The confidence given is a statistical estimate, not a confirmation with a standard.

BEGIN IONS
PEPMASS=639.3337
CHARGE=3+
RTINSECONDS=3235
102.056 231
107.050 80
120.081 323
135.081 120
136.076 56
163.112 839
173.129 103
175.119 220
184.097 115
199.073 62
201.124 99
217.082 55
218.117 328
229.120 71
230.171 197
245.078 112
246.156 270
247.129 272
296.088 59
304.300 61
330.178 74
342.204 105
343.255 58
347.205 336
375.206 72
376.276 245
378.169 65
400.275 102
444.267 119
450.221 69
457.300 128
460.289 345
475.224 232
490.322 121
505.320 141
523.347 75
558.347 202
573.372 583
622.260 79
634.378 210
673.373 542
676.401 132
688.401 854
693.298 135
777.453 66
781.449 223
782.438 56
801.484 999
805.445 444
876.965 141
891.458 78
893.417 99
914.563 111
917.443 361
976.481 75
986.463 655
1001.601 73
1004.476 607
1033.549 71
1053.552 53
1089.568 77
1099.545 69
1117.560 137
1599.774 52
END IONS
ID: [+229.1629]-SVAFFLESIATC[+57.0215]DAR
Confidence: 90%
PTMs: a TMT 6/10/11-plex tag on the N-terminus and carbamidomethylation on C12 | Theoretical neutral mass: 1914.9712 Da | Error: +4.2 ppm | Cleavages seen: 8 of 14 | Protein: DNA-dependent protein kinase catalytic subunit (Prkdc, D3ZTN0) | Organism: Rattus norvegicus | Stretches of unproven order: V2-F4, L6-E7, S8-I9, T11-D13
Marked peaks:
ion	m/z
F immonium	120.081
y2	246.156
E immonium	102.056
b5	781.449
y1	175.119
b4	634.378
whole tag	230.171
y6	693.298
y8	893.417
y5	622.260
y14	1599.774

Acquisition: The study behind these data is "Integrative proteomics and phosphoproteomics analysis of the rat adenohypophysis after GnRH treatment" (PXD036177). The biological material was derived from Rattus norvegicus. Recorded for this sample: material: adenohypophysis; multiplexed conditions: negative control and GnRH (gonadorelin) treated. Peptides were produced with trypsin as the protease. The instrument in this experiment was Q Exactive HF; ions were fragmented by HCD.